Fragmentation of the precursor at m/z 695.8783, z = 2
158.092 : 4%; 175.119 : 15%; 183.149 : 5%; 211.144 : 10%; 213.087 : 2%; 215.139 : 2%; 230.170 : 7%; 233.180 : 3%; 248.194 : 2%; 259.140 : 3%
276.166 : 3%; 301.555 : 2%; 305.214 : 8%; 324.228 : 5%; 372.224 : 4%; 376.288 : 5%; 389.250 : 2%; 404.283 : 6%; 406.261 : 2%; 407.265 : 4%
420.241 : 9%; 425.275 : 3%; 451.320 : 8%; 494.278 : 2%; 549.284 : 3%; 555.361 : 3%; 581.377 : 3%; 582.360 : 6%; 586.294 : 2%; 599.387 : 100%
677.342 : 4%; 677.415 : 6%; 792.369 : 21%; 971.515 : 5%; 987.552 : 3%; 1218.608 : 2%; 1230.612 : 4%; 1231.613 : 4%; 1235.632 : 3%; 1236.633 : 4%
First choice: (+304.21)-DEQDPLLTR, 99%
PTMs: a TMTpro tag on the N-terminus
Elemental formula: C53[13C]7H100N14[15N]2O21
Calculated mass: 1389.7424 Da
Cleavages seen: 7 of 8
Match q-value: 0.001
Observed mass: 1389.742 Da
Fragment assignments: y5+ at 599.387, b4+ at 792.369, y1+ at 175.119, internal-PL at 211.144, b1+ at 420.241, intact tag at 305.214, y5-NH3+ at 582.360, internal-PL-CO at 183.149, internal-PLL at 324.228, y8+ at 971.515, y3-NH3+ at 372.224, b3+ at 677.342, y1-NH3+ at 158.092, y2-NH3+ at 259.140, b2+ at 549.284, y5-H2O+ at 581.377, y2+ at 276.166, internal-PLLT at 425.275, internal-LT at 215.139, internal-DP at 213.087, y3+ at 389.250

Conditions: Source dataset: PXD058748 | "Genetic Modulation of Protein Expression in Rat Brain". Species: Rattus norvegicus. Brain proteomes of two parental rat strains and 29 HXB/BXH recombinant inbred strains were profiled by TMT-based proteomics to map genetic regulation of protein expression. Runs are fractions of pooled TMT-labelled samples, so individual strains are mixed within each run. Conditions of this sample: material: whole brain. Enzyme used for proteolysis: trypsin. Spectra were acquired by HCD fragmentation; the instrument was Orbitrap Fusion.